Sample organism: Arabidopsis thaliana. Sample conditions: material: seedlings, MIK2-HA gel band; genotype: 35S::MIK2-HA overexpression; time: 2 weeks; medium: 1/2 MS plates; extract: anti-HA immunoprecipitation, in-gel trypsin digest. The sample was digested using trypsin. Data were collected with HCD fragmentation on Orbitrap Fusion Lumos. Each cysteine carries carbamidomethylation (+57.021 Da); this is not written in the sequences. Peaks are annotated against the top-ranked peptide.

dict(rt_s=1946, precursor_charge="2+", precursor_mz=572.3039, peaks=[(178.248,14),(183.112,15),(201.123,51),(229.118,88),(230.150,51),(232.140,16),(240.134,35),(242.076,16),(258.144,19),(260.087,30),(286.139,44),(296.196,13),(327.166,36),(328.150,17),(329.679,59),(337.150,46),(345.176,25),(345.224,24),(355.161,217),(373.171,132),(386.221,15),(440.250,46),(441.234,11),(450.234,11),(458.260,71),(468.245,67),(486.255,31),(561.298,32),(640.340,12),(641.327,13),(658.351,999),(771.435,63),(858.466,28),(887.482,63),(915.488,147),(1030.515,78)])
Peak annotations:
mz,ion
201.123,a2
229.118,b2
232.140,y2
242.076,internal N(+0.98)GS-H2O
258.144,a3
260.087,internal N(+0.98)GS
286.139,b3
329.679,y6^2+
345.176,a4
345.224,y3
355.161,b4-H2O
373.171,b4
386.221,y7^2+
458.260,a5
468.245,b5-H2O
486.255,b5
561.298,y5
640.340,y6-H2O
641.327,y6-NH3
658.351,y6
771.435,y7
858.466,y8
915.488,y9
1030.515,y10
Proposed sequence: LN(+0.98)GSIPSEIGR (0.99)
Modified residues: deamidation on N2
Molecular formula: C48H82N14O18
Theoretical neutral mass: 1142.5932 Da
Mass error: +0.1 ppm
Matched intensity: 86%
Bond coverage: 8 of 10